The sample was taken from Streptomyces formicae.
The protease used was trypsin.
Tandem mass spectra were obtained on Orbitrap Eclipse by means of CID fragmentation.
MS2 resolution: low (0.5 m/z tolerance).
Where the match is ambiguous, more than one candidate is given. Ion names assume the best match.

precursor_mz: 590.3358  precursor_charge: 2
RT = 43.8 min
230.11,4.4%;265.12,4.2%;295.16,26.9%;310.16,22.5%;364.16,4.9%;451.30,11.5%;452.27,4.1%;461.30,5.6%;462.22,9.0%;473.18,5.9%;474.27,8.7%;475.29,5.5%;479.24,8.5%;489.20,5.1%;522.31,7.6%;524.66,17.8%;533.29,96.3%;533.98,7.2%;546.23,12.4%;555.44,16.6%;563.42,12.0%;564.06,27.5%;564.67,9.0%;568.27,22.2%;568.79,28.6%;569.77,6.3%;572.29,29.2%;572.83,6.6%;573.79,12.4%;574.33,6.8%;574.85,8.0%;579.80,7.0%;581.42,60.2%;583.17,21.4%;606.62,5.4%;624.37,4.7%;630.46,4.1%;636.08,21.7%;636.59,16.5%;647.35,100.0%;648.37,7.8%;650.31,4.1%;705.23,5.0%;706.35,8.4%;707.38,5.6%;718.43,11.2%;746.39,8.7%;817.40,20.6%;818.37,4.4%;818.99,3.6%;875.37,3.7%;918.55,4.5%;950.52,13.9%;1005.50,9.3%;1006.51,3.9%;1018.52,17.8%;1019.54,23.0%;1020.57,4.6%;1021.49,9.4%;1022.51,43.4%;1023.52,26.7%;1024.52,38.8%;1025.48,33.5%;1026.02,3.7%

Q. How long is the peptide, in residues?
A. Its length is 9 residues.

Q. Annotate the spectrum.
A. {"533.29": "y(5)", "461.30": "b(2)", "647.35": "b(4)", "746.39": "b(5)", "817.40": "b(6)", "918.55": "b(7)", "1005.50": "b(8)", "581.42": "parent-H2O(2+)", "1006.51": "b(8) 13C"}

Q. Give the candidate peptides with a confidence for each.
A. [TMTpro]-GVADVATSR - 99%

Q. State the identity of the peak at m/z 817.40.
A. mz=817.40; ion=b(6); description=the first 6 residues (GVADVA), charge 1+

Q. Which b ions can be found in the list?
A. b2, b4, b5, b6, b7 and b8.